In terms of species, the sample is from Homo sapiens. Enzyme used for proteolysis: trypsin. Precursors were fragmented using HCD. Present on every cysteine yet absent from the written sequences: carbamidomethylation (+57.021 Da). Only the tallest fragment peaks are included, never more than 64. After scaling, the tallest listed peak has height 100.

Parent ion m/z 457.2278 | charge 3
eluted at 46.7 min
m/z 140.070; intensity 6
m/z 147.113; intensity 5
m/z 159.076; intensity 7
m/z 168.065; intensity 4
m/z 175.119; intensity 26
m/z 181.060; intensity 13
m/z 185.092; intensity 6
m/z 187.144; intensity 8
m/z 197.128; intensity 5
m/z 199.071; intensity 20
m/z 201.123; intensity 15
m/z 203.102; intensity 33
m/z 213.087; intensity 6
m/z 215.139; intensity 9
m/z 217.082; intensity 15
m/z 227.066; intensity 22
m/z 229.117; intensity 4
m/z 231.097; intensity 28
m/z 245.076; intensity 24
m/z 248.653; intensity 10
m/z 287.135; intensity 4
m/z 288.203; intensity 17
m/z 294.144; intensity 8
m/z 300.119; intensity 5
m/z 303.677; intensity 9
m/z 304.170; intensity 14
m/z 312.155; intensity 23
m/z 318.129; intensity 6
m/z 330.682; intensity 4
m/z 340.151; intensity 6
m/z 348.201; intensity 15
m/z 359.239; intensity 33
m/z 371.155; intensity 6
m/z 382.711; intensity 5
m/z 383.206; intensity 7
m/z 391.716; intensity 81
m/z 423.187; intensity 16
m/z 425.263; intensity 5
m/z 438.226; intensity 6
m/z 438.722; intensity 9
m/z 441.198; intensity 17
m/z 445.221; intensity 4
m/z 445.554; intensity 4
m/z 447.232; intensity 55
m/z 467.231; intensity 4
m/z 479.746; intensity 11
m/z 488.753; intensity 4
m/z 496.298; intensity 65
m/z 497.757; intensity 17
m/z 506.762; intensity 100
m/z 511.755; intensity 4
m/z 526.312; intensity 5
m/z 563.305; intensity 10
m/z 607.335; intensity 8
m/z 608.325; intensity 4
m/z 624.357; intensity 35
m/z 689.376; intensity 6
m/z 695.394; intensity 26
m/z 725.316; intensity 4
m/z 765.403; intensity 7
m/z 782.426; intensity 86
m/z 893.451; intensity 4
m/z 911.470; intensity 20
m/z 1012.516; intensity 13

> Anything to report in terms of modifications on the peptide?
Yes, modified as follows: deamidation on Q5.

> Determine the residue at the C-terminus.
Arginine, R.

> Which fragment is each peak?
* 175.119 = y1
* 288.203 = y2
* 359.239 = y3
* 496.298 = y4
* 248.653 = y4^2
* 624.357 = y5
* 695.394 = y6
* 348.201 = y6^2
* 782.426 = y7
* 391.716 = y7^2
* 911.470 = y8
* 1012.516 = y9
* 506.762 = y9^2
* 563.305 = y10^2
* 245.076 = b2
* 607.335 = y5-NH3
* 304.170 = y5-NH3^2
* 765.403 = y7-NH3
* 382.711 = y7-H2O^2
* 383.206 = y7-NH3^2
* 893.451 = y8-H2O
* 447.232 = y8-H2O^2
* 497.757 = y9-H2O^2
* 227.066 = b2-H2O
* 340.151 = b3-H2O
* 441.198 = b4-H2O
* 217.082 = a2
* 159.076 = internal SA
* 187.144 = internal IT-CO
* 197.128 = internal IT-H2O
* 201.123 = internal DI-CO
* 203.102 = internal TQ[+0.9840]-CO
* 213.087 = internal TQ[+0.9840]-H2O
* 215.139 = internal IT
* 229.117 = internal DI
* 231.097 = internal TQ[+0.9840]
* 287.135 = internal SAQ
* 300.119 = internal TQ[+0.9840]S-H2O
* 318.129 = internal TQ[+0.9840]S

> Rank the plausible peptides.
EDITQ[+0.9840]SAQHALR (prob. 0.99)

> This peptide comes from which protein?
Interleukin enhancer-binding factor 3 (ILF3, Q12906), residues 312 to 323.